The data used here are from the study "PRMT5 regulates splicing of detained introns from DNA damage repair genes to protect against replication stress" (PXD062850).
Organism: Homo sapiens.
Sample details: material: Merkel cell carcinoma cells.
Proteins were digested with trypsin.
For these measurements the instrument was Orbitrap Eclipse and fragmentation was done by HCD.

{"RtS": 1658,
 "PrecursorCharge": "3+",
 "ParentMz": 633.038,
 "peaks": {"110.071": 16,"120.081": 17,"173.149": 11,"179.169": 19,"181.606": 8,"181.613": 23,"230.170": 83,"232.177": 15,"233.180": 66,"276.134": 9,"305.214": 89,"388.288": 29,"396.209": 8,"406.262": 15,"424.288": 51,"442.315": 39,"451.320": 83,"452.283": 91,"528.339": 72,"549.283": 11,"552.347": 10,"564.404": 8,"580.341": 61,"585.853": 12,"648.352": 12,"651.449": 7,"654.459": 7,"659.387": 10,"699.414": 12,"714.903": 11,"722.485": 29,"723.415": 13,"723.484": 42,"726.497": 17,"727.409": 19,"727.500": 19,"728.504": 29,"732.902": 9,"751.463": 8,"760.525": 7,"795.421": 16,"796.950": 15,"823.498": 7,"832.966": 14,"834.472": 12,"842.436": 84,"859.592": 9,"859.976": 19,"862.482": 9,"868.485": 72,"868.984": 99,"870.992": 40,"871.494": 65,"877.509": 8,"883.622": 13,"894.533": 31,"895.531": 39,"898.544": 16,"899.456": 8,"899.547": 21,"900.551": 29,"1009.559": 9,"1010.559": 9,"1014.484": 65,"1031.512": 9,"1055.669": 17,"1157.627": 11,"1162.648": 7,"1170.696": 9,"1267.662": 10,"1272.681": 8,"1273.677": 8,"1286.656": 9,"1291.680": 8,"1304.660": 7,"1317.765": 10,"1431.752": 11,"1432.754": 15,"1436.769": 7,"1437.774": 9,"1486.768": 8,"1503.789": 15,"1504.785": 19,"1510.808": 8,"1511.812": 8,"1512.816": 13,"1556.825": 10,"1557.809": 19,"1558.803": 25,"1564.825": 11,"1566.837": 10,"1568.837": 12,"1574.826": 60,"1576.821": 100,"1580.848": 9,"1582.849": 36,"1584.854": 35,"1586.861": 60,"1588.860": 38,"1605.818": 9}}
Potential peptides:
  [TMTpro]-FQFDGDK[TMTpro]K[TMTpro]: very strong, 99%
Mods: a TMTpro tag on the N-terminus, a TMTpro tag on K7 and a TMTpro tag on K8; Formula: C69[13C]21H140N14[15N]6O23; Monoisotopic mass: 1896.0927 Da; Intensity explained: 32%; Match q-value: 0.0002; Protein's organism: Homo sapiens; Neutral mass: 1896.092 Da; Residues the ladder does not order: none
Assignments:
b1+ 452.28
intact tag 305.21
b4+ 842.44
y1+ 451.32
y4++ 528.34
b6+ 1014.48
b2+ 580.34
a1+ 424.29
y2++ 442.32
b3+ 727.41
imm. F 120.08
y4+ 1055.67
y7++ 723.42
y2+ 883.62
a3+ 699.41
y5++ 585.85
y6++ 659.39
y6+ 1317.77
a2+ 552.35
y5+ 1170.70
b5+ 899.46